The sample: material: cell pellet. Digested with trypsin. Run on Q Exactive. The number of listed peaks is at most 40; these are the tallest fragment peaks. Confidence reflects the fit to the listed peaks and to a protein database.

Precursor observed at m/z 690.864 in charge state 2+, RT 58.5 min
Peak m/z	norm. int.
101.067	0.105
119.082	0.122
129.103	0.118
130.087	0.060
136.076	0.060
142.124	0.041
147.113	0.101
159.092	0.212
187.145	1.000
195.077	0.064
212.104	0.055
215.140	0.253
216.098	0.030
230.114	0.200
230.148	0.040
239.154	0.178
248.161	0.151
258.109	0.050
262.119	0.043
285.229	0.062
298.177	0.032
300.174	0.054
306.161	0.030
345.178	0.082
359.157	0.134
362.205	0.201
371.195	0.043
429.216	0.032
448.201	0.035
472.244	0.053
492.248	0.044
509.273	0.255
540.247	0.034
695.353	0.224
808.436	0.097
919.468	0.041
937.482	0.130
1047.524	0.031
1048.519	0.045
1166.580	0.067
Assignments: y1 +K at 147.11 | y2 +T at 248.16 | y3 +N at 362.21 | y4 +F at 509.27 | y5 +W at 695.35 | y6 +L at 808.44 | y7 +E at 937.48 | y9 +TQ at 1166.58 | b2 +TL at 215.14 | y1-H2O at 129.10 | y1-NH3 at 130.09 | y2-H2O at 230.15 | y3-NH3 at 345.18 | y4-NH3 at 492.25 | y7-H2O at 919.47 | y8-H2O at 1047.52 | y8-NH3 at 1048.52 | b3-H2O at 298.18 | a2 at 187.15 | TQ-H2O internal at 212.10 | NT internal at 216.10 | TQ internal at 230.11 | QE internal at 258.11 | FN internal at 262.12 | LW internal at 300.17 | TQE internal at 359.16 | QEL internal at 371.20 | ELW internal at 429.22 | WFN internal at 448.20 | LTQE internal at 472.24 | W immonium at 159.09
Potential peptides:
- TLTQELWFNTK (confident)
Modifications: none; Chemical formula: C64H97N15O19; Theoretical neutral mass: 1379.7085 Da; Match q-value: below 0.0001; Protein match: Secondary thiamine-phosphate synthase enzyme (FUT82_06740, A0A0B7GQJ0); Position in protein: 3-13